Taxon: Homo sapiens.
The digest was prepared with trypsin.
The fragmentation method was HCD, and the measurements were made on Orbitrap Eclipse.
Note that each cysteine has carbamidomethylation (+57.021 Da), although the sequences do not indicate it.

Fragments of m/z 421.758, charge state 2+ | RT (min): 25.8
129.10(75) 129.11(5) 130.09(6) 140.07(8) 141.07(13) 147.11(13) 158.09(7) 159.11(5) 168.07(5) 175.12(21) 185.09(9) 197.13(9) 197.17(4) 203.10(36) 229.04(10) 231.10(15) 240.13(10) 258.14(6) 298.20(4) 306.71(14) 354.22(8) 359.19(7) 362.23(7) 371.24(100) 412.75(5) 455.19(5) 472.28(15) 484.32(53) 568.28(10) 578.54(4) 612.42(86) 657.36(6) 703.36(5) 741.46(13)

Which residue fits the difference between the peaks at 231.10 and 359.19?
A difference of 128.09 is observed; it matches lysine (K), residue mass 128.09.

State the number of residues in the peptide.
Number of residues: 7.

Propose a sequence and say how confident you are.
TEKIPVR, probability 99%

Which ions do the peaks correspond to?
{"y1": 175.12, "y3": 371.24, "y4": 484.32, "y5": 612.42, "y5(2+)": 306.71, "y6": 741.46, "b2": 231.10, "b3": 359.19, "b4": 472.28, "y1-17": 158.09, "y3-17": 354.22, "y5-17(2+)": 298.20, "y6-18(2+)": 362.23, "a2": 203.10, "precursor-18(2+)": 412.75, "PV internal": 197.13, "EK-18 internal": 240.13, "EK internal": 258.14, "R immonium": 129.11}

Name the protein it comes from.
Heterogeneous nuclear ribonucleoprotein U (HNRNPU, Q00839), residues 341 to 347.

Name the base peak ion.
The ion at m/z 371.24 is y3, corresponding to the last 3 residues (PVR), charge 1+.

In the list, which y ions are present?
y1, y3, y4, y5 and y6.

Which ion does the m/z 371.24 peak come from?
It is y3 at m/z 371.24: the last 3 residues (PVR), charge 1+.